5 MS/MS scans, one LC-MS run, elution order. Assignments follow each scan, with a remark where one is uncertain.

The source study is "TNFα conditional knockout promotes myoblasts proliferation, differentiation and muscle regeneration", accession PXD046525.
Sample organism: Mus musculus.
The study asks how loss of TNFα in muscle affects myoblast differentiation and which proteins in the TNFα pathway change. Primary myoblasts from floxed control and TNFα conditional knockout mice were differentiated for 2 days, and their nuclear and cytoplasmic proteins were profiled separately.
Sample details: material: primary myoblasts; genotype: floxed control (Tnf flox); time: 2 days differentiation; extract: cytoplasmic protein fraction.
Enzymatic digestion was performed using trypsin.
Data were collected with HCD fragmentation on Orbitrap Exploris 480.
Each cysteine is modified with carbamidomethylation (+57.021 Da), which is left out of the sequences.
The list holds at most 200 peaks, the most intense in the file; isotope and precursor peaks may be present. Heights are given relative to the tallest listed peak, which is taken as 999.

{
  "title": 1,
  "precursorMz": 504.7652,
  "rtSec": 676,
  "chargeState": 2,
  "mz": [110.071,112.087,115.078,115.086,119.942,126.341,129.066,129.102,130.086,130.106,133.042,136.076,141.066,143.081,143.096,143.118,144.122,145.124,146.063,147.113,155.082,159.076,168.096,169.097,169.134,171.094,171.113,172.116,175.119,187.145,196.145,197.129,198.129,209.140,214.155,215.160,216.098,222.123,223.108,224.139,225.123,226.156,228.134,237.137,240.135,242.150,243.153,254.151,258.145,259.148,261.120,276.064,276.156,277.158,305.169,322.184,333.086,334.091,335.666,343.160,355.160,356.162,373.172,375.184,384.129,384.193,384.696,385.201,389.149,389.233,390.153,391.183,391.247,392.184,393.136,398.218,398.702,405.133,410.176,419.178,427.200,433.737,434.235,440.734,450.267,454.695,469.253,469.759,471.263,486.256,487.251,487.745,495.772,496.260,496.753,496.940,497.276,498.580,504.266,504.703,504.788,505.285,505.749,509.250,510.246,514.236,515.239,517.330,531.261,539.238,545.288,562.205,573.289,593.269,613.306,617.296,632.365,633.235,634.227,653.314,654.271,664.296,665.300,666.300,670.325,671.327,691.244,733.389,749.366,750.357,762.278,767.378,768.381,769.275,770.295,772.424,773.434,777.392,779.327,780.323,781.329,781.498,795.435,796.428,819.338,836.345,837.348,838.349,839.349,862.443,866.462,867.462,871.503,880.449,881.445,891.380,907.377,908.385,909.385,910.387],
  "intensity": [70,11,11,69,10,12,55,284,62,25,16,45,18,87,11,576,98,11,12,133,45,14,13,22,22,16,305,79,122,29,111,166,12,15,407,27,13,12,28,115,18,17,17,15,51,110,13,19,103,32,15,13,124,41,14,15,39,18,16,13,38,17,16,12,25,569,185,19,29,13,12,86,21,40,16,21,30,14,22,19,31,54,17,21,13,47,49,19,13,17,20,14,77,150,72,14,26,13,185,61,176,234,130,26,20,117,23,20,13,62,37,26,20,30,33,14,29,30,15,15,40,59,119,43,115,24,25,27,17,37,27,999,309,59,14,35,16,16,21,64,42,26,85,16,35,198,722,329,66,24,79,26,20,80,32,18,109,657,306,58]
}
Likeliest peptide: QLPGVSHDR
Probability correct: 0.99
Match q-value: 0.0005; Species: Mus musculus
Annotation: imm. H at 110.071, imm. R-NH3 at 112.087, y1 at 175.119, a2 at 214.155, a2 M+1 at 215.160, b2-H2O at 224.139, b2-NH3 at 225.123, b2 at 242.150, b2 M+1 at 243.153, int PGV at 254.151, y6²⁺ at 335.666, y7-H2O²⁺ at 375.184, y7²⁺ at 384.193, y7²⁺ M+1 at 384.696, y7²⁺ M+2 at 385.201, y3-NH3 at 410.176, y3 at 427.200, y8²⁺ at 440.734, y4 at 514.236, y4 M+1 at 515.239, int PGVSHD at 593.269, y5 at 613.306, y6 at 670.325, y6 M+1 at 671.327, y7-H2O at 749.366, y7-NH3 at 750.357, y7 at 767.378, y7 M+1 at 768.381, y8-H2O at 862.443, y8 at 880.449, y8 M+1 at 881.445
Probable co-eluting peptide: VAGDCLDEK [z=2] - y1 at 147.113, b2 at 171.113, b3 at 228.134, y2 at 276.156, b4 at 343.160, y3 at 391.183, y4 at 504.266, y5 at 664.296, y6 at 779.327, y7 at 836.345, y8 at 907.377

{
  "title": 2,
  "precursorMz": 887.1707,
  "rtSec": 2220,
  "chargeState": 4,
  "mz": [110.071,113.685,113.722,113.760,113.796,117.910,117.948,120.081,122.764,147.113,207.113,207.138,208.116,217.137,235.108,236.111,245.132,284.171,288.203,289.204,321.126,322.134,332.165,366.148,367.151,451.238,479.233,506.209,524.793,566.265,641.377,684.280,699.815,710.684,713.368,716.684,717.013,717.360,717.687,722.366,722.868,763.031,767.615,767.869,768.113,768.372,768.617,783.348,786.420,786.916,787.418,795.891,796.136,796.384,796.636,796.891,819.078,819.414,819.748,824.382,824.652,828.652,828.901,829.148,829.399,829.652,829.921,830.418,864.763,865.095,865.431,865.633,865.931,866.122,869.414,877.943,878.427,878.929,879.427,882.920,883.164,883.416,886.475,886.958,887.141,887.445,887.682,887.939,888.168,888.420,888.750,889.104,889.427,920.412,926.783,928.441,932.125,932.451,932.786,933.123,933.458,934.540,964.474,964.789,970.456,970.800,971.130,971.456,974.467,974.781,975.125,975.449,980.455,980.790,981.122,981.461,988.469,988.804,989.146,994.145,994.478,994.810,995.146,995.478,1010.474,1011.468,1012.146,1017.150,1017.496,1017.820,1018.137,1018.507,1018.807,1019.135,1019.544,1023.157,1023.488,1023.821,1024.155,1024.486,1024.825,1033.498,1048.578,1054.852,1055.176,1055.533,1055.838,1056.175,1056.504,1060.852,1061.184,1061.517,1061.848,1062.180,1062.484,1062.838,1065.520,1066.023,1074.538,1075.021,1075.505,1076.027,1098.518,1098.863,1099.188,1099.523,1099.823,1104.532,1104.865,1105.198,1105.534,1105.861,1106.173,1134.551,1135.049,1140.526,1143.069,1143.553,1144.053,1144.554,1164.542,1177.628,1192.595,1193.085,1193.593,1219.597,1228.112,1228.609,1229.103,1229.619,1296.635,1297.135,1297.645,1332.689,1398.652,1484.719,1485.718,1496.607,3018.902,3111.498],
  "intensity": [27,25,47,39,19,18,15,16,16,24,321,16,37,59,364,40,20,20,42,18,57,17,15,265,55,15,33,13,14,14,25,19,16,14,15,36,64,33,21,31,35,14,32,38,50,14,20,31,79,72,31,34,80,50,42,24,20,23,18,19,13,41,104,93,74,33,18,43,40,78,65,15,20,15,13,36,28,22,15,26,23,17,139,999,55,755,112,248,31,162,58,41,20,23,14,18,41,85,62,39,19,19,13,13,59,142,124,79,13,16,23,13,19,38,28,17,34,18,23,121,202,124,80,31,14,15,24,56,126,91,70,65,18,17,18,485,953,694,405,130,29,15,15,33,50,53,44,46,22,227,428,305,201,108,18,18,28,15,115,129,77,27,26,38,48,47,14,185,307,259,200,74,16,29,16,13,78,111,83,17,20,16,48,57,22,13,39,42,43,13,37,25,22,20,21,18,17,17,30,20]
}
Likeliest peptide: SFMISADMAHAVHPNYSDKHEENHRPLFHK
Probability correct: 0.99
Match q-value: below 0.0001
Annotation: imm. H at 110.071, imm. F at 120.081, y1 at 147.113, a2 at 207.113, a2 M+1 at 208.116, int MI-CO at 217.137, b2 at 235.108, b2 M+1 at 236.111, int MI at 245.132, y2 at 284.171, int MIS at 332.165, b3 at 366.148, b3 M+1 at 367.151, a4 at 451.238, b4 at 479.233, y8²⁺ at 524.793, b5 at 566.265, y5 at 641.377, b13²⁺ at 699.815, y11-H2O²⁺ at 713.368, y17³⁺ at 716.684, y17³⁺ M+1 at 717.013, y11²⁺ at 722.366, y11²⁺ M+1 at 722.868, y12²⁺ at 786.420, y12²⁺ M+1 at 786.916, y12²⁺ M+2 at 787.418, y27⁴⁺ at 795.891, y27⁴⁺ M+1 at 796.136, y27⁴⁺ M+2 at 796.384, y27⁴⁺ M+3 at 796.636, y20³⁺ at 819.078, y20³⁺ M+1 at 819.414, y20³⁺ M+2 at 819.748, y28⁴⁺ at 828.652, y28⁴⁺ M+1 at 828.901, y28⁴⁺ M+2 at 829.148, y28⁴⁺ M+3 at 829.399, y21³⁺ at 864.763, y21³⁺ M+1 at 865.095, y21³⁺ M+2 at 865.431, y14-H2O²⁺ at 878.427, y14-H2O²⁺ M+1 at 878.929, y14-H2O²⁺ M+2 at 879.427, p-NH3⁴⁺ at 882.920, p-NH3⁴⁺ M+1 at 883.164, p-NH3⁴⁺ M+2 at 883.416, y23³⁺ at 932.125, y7 at 934.540, y24³⁺ at 970.456, y25³⁺ at 994.145, y25³⁺ M+1 at 994.478, y25³⁺ M+2 at 994.810, y25³⁺ M+3 at 995.146, y16-NH3²⁺ at 1017.496, y26³⁺ at 1023.157, y26³⁺ M+1 at 1023.488, y26³⁺ M+2 at 1023.821, y26³⁺ M+3 at 1024.155, y8 at 1048.578, y27³⁺ at 1060.852, y27³⁺ M+1 at 1061.184, y27³⁺ M+2 at 1061.517, y27³⁺ M+3 at 1061.848, y17-H2O²⁺ at 1065.520, y17-H2O²⁺ M+1 at 1066.023, y17²⁺ at 1074.538, y28³⁺ at 1104.532, y28³⁺ M+1 at 1104.865, y28³⁺ M+2 at 1105.198, y28³⁺ M+3 at 1105.534, y18-NH3²⁺ at 1134.551, y18-NH3²⁺ M+1 at 1135.049, y18²⁺ at 1143.069, y9 at 1177.628, y19²⁺ at 1192.595, y20-NH3²⁺ at 1219.597, y20²⁺ at 1228.112, y20²⁺ M+1 at 1228.609, y20²⁺ M+2 at 1229.103, y21²⁺ at 1296.635, y21²⁺ M+1 at 1297.135, y21²⁺ M+2 at 1297.645, b13 at 1398.652

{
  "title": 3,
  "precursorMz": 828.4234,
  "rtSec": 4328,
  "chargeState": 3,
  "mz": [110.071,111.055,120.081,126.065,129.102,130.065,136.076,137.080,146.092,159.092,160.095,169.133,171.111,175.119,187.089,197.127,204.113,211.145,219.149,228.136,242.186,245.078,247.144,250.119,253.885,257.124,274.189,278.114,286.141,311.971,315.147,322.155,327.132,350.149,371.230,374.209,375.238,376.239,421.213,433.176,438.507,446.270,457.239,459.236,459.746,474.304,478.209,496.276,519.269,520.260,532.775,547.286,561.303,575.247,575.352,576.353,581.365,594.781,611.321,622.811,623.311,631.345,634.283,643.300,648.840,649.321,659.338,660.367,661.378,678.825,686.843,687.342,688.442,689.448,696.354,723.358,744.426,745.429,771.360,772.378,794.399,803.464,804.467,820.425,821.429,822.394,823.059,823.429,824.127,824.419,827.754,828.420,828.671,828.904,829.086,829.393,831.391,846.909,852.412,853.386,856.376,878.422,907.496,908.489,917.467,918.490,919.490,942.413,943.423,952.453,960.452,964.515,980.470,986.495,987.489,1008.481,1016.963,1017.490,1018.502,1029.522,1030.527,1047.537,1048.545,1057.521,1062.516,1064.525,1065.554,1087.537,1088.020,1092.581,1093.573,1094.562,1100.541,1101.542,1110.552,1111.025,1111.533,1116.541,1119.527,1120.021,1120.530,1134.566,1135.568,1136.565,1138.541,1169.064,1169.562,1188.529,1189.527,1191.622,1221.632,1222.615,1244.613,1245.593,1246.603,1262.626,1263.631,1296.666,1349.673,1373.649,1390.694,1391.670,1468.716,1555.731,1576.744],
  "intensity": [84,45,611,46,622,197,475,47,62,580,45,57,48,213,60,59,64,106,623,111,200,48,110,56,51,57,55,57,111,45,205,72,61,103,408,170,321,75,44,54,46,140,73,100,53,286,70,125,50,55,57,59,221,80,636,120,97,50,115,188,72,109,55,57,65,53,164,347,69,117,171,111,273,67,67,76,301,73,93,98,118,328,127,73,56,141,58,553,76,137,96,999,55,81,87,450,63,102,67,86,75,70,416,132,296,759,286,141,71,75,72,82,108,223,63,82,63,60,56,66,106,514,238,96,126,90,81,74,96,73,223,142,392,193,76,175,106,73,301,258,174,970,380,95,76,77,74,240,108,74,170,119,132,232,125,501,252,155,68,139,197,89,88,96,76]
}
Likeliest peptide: IKEPLYYWQQSEDDLTVTVR
Probability correct: 0.99
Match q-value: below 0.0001; Species: Mus musculus
Annotation: imm. Y at 136.076, imm. Y M+1 at 137.080, imm. W at 159.092, imm. W M+1 at 160.095, y1 at 175.119, int PL at 211.145, b2 at 242.186, int ED at 245.078, int QQ at 257.124, y2 at 274.189, int WQ at 315.147, int YW-CO at 322.155, int YY at 327.132, int YW at 350.149, b3 at 371.230, int PLY at 374.209, y3 at 375.238, y3 M+1 at 376.239, y8²⁺ at 459.746, y4 at 474.304, int YWQ at 478.209, b8²⁺ at 547.286, y5 at 575.352, y5 M+1 at 576.353, b5 at 581.365, b9²⁺ at 611.321, y11-H2O²⁺ at 622.811, y11-H2O²⁺ M+1 at 623.311, y12-H2O²⁺ at 686.843, y12-H2O²⁺ M+1 at 687.342, y6 at 688.442, y6 M+1 at 689.448, b6 at 744.426, b6 M+1 at 745.429, y7 at 803.464, y7 M+1 at 804.467, p³⁺ at 828.420, b7 at 907.496, y8 at 918.490, y8 M+1 at 919.490, y16²⁺ at 1008.481, y9-H2O at 1029.522, y9 at 1047.537, y9 M+1 at 1048.545, b8 at 1093.573, y10-H2O at 1116.541, y10 at 1134.566, y10 M+1 at 1135.568, y10 M+2 at 1136.565, b9 at 1221.632, y11-H2O at 1244.613, y11-NH3 at 1245.593, y11-NH3 M+1 at 1246.603, y11 at 1262.626, y11 M+1 at 1263.631, b10 at 1349.673, y12-NH3 at 1373.649, y12 at 1390.694, y13 at 1576.744
Probable co-eluting peptide: FVDGLM(+15.99)IHSGDPVNYYVDTAVR [z=3] - b2 at 247.144, y4 at 446.270, y5 at 561.303, y6 at 660.367, y7 at 823.429, y8 at 986.495, y9 at 1100.541, b11 at 1188.529, y11 at 1296.666, y13 at 1468.716

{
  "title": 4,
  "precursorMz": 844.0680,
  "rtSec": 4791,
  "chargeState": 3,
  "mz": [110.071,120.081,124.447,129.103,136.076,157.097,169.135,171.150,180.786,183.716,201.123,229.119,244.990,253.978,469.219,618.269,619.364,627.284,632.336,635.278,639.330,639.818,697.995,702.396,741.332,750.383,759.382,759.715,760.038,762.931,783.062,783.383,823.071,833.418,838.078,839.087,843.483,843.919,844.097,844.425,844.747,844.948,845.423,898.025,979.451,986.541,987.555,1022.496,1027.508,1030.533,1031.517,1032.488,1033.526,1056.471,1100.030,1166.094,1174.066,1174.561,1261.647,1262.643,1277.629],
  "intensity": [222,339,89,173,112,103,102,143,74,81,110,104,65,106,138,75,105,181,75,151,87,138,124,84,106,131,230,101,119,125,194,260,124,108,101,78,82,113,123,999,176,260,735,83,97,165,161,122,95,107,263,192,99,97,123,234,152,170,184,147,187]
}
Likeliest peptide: SPFHSMLHMGQPDLWM(+15.99)FSPIR
Probability correct: 0.45
Also possible: SPFHSMLHM(+15.99)GQPDLWMFSPIR 0.05; SPFHSM(+15.99)LHMGQPDLWMFSPIR 0.05; something else 0.45
Annotation, assuming the first: imm. H at 110.071, imm. F at 120.081, a2 at 157.097, b4 at 469.219, b11-H2O²⁺ at 618.269, y5 at 619.364, b11²⁺ at 627.284, y10²⁺ at 639.330, y6-CH4SO at 702.396, p-H2O³⁺ at 838.078, y16-NH3²⁺ at 979.451, y17-H2O²⁺ at 1022.496, y17²⁺ at 1031.517, y18²⁺ at 1100.030, y10 at 1277.629

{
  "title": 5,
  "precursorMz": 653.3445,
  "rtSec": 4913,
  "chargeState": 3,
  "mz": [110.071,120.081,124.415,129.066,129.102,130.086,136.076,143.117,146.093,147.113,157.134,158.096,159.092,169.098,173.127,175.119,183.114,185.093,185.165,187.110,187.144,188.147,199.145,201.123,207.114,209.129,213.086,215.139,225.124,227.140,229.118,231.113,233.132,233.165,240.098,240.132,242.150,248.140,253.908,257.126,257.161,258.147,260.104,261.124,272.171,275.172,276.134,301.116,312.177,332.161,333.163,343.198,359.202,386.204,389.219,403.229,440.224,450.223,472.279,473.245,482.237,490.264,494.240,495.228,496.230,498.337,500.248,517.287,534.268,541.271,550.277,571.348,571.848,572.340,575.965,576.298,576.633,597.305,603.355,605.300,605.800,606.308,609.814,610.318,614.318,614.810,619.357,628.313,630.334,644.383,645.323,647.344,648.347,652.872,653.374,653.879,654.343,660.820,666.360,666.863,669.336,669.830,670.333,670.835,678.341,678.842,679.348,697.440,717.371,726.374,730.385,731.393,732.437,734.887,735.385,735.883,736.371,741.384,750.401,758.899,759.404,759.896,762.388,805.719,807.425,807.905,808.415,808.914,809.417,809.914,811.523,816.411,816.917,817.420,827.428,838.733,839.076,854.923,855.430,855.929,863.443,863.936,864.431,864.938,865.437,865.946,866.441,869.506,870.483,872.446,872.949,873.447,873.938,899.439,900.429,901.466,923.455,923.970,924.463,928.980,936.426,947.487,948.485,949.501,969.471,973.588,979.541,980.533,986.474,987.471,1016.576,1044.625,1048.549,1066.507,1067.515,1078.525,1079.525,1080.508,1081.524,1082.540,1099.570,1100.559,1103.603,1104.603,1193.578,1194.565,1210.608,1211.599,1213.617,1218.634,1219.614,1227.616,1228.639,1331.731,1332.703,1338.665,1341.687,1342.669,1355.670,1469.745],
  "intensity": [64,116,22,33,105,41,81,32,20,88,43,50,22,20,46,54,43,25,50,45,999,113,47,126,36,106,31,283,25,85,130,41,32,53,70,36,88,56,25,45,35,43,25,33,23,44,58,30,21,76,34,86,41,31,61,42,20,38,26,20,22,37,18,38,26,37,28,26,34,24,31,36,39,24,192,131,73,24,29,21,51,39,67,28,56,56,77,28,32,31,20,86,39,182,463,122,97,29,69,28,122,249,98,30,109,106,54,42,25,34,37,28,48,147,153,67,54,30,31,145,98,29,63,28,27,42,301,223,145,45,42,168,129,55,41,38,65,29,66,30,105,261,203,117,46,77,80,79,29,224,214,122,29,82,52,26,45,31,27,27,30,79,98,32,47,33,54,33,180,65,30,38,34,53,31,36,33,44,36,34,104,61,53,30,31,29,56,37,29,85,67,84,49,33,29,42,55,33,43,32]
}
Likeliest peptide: TLQFIQQLSHDLMQQK
Probability correct: 0.99
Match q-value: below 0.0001; Species: Mus musculus
Annotation: imm. H at 110.071, imm. F at 120.081, y1-H2O at 129.102, y1-NH3 at 130.086, y1 at 147.113, int LS-CO at 173.127, int LS-H2O at 183.114, a2 at 187.144, a2 M+1 at 188.147, int LS at 201.123, b2 at 215.139, int LQ at 242.150, int QF-CO at 248.140, int QQ at 257.126, y2-H2O at 257.161, y2-NH3 at 258.147, int MQ at 260.104, y2 at 275.172, int QF at 276.134, b3 at 343.198, y3-NH3 at 386.204, int LQF at 389.219, y3 at 403.229, y7²⁺ at 450.223, b4-NH3 at 473.245, b4 at 490.264, y4 at 534.268, y9-H2O²⁺ at 541.271, y9²⁺ at 550.277, b5 at 603.355, y10-H2O²⁺ at 605.300, y10-NH3²⁺ at 605.800, y10²⁺ at 614.318, y5-NH3 at 630.334, y5 at 647.344, y5 M+1 at 648.347, y11-H2O²⁺ at 669.336, y11-NH3²⁺ at 669.830, y11-NH3²⁺ M+1 at 670.333, y11-NH3²⁺ M+2 at 670.835, y11²⁺ at 678.341, y11²⁺ M+1 at 678.842, y11²⁺ M+2 at 679.348, y12-NH3²⁺ at 726.374, y12²⁺ at 734.887, y12²⁺ M+1 at 735.385, y12²⁺ M+2 at 735.883, y6 at 762.388, y13²⁺ at 808.415, y13²⁺ M+1 at 808.914, y13²⁺ M+2 at 809.417, y13²⁺ M+3 at 809.914, y14-H2O²⁺ at 863.443, y14-NH3²⁺ at 863.936, y14-NH3²⁺ M+1 at 864.431, y14-NH3²⁺ M+2 at 864.938, y14-NH3²⁺ M+3 at 865.437, y14²⁺ at 872.446, y14²⁺ M+1 at 872.949, y14²⁺ M+2 at 873.447, y7 at 899.439, y15²⁺ at 928.980, y8 at 986.474, y8 M+1 at 987.471, y9 at 1099.570, y10-NH3 at 1210.608, y10 at 1227.616, y11-NH3 at 1338.665, y11 at 1355.670
Probable co-eluting peptide: LDVDGQIDSFHLFLSPR [z=3] - y1 at 175.119, b2 at 229.118, y2 at 272.171, y3 at 359.202, y5 at 619.357, y6 at 732.437, y7 at 869.506, y9 at 1103.603, y10 at 1218.634